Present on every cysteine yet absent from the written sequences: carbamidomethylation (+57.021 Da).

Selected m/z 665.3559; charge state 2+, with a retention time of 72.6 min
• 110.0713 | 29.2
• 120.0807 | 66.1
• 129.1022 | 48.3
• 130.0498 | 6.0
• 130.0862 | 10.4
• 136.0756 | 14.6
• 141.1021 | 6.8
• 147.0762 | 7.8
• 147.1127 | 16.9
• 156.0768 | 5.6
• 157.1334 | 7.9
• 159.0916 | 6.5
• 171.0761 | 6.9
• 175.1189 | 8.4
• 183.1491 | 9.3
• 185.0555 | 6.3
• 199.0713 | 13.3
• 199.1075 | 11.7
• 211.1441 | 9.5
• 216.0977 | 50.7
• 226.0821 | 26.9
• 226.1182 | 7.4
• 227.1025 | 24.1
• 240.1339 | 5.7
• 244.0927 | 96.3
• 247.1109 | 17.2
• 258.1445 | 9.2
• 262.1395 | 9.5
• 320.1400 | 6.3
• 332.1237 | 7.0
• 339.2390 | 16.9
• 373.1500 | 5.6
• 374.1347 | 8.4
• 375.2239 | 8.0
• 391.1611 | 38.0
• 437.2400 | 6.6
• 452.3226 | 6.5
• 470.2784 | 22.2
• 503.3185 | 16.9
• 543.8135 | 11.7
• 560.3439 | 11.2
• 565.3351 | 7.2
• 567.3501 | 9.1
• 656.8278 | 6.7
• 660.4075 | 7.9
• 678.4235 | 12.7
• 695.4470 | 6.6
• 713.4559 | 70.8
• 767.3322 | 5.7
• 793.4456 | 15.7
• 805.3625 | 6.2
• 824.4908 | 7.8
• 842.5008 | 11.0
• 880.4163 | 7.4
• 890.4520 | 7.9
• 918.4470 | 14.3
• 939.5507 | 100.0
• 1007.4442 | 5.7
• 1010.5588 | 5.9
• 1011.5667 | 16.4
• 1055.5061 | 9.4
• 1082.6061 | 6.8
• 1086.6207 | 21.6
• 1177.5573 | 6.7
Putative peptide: NEFPEPIKLDK
Confidence in the match: 99%
PTMs: none
Precursor mass error: -0.3 ppm
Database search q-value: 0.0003
Protein: Ras-related protein Rab-7a (RAB7A, Q3T0F5)
Specificity: one end was not made by the enzyme
Assigned peaks: 147.1127 = y1, 262.1395 = y2, 375.2239 = y3, 503.3185 = y4, 713.4559 = y6, 842.5008 = y7, 939.5507 = y8, 470.2784 = y8²⁺, 1086.6207 = y9, 543.8135 = y9²⁺, 244.0927 = b2, 391.1611 = b3, 129.1022 = y1-H2O, 130.0862 = y1-NH3, 695.4470 = y6-H2O, 824.4908 = y7-H2O, 226.0821 = b2-H2O, 373.1500 = b3-H2O, 374.1347 = b3-NH3, 216.0977 = a2, 183.1491 = internal-PI-CO, 199.1075 = internal-PE-CO, 211.1441 = internal-PI, 227.1025 = internal-PE, 339.2390 = internal-PIK, 437.2400 = internal-PEPI, 452.3226 = internal-PIKL, 565.3351 = internal-PEPIK, 567.3501 = internal-PIKLD, 120.0807 = imm(F)

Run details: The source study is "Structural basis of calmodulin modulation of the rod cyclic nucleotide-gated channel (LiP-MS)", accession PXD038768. The sample material stems from Bos taurus. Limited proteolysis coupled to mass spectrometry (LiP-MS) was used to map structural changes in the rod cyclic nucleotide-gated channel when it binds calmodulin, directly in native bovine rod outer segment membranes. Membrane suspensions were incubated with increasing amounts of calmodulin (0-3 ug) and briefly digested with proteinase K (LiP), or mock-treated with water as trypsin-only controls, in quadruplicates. The sample: material: rod outer segment membranes. Proteins were digested with trypsin. The measurements used Orbitrap Exploris 480 as the mass spectrometer and HCD for fragmentation.